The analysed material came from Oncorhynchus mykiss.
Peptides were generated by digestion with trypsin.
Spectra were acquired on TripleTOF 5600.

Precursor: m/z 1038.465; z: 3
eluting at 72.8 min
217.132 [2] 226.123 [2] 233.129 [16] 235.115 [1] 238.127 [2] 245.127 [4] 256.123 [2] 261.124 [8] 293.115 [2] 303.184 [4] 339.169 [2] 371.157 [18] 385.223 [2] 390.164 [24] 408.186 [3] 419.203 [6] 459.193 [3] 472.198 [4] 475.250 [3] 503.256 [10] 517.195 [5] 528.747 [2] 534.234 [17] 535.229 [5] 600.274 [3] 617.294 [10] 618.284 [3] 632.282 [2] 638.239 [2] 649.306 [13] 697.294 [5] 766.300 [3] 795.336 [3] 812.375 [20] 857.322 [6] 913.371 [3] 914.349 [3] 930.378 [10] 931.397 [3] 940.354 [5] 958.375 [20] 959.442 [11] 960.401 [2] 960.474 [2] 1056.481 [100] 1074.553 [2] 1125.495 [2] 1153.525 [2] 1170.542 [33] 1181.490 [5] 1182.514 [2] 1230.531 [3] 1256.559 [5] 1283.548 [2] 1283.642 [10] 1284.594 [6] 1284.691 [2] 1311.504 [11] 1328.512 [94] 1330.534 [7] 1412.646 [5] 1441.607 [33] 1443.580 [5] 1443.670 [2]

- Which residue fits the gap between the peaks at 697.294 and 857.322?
  The separation is 160.028, consistent with cysteine (C) with carbamidomethylation at residue mass 160.031.

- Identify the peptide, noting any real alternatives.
  RFDDYC(cam)TPTGDIPYELNPFYSC(cam)VQR, very high, 99%

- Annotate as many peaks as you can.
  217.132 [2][PF-28 internal] 226.123 [2][?] 233.129 [16][PY-28 internal] 235.115 [1][?] 238.127 [2][?] 245.127 [4][PF internal] 256.123 [2][?] 261.124 [8][PY internal] 293.115 [2][YE internal] 303.184 [4][y2] 339.169 [2][?] 371.157 [18][PTGD internal] 385.223 [2][y3-17] 390.164 [24][PYE internal] 408.186 [3][?] 419.203 [6][b3] 459.193 [3][?] 472.198 [4][?] 475.250 [3][?] 503.256 [10][?] 517.195 [5][b4-17] 528.747 [2][y8^2+] 534.234 [17][b4] 535.229 [5][?] 600.274 [3][?] 617.294 [10][PYELN internal] 618.284 [3][?] 632.282 [2][y5-17] 638.239 [2][?] 649.306 [13][y5] 697.294 [5][b5] 766.300 [3][?] 795.336 [3][y6-17] 812.375 [20][y6] 857.322 [6][b6] 913.371 [3][?] 914.349 [3][?] 930.378 [10][a7] 931.397 [3][?] 940.354 [5][b7-18] 958.375 [20][b7] 959.442 [11][y7] 960.401 [2][?] 960.474 [2][?] 1056.481 [100][y8] 1074.553 [2][?] 1125.495 [2][?] 1153.525 [2][y9-17] 1170.542 [33][y9] 1181.490 [5][?] 1182.514 [2][?] 1230.531 [3][?] 1256.559 [5][?] 1283.548 [2][?] 1283.642 [10][y10] 1284.594 [6][?] 1284.691 [2][?] 1311.504 [11][b11-17] 1328.512 [94][b11] 1330.534 [7][?] 1412.646 [5][y11] 1441.607 [33][b12] 1443.580 [5][?] 1443.670 [2][?]

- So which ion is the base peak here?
  The ion y8 gives the peak at m/z 1056.481; it corresponds to the last 8 residues (PFYSCVQR), charge 1+.

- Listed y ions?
  y2, y5, y6, y7, y8, y9, y10 and y11.

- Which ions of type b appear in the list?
  b3, b4, b5, b6, b7, b11 and b12.

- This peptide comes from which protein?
  Cadherin 17, LI cadherin (liver-intestine) (LOC110535663, A0A8K9UYX7), residues 258 to 282; number of other genes with the same peptide: 1.